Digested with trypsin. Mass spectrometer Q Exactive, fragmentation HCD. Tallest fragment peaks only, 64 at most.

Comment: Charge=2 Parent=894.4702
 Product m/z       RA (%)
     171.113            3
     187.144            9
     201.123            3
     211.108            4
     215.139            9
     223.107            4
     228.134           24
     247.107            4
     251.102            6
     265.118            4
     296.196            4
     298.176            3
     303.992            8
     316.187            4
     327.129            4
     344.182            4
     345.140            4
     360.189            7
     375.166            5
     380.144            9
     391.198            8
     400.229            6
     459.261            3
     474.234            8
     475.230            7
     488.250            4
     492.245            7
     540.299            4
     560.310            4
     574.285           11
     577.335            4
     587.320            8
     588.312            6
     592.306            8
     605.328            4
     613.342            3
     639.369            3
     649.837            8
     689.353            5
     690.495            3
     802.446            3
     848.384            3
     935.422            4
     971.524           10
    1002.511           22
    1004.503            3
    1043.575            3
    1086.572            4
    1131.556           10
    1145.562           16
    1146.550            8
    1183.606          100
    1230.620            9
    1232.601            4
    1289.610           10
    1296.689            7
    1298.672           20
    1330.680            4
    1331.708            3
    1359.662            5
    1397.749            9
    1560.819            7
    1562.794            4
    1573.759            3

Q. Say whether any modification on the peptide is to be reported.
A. The answer is no.

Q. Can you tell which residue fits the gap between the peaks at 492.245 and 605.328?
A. The spacing of 113.083 matches leucine or isoleucine (L/I), whose residue mass is 113.084.

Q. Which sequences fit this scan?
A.
1. VQYTLPDGSTLNVGPAR: 0.99

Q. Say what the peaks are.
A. b2-NH3 = 211.108 | b2 = 228.134 | internal YT-H2O = 247.107 | internal YT = 265.118 | b3 = 391.198 | y4 = 400.229 | b4-H2O = 474.234 | b4 = 492.245 | a5 = 577.335 | b5-H2O = 587.320 | y12++ = 592.306 | b5 = 605.328 | y6 = 613.342 | y10 = 971.524 | y12 = 1183.606 | y13 = 1296.689 | y14 = 1397.749
Likely also present: TITLEVEPSDTIENVK (2+), giving b2 = 215.139 | b3 = 316.187 | y9 = 1002.511 | y10 = 1131.556 | y11 = 1230.620 | y12 = 1359.662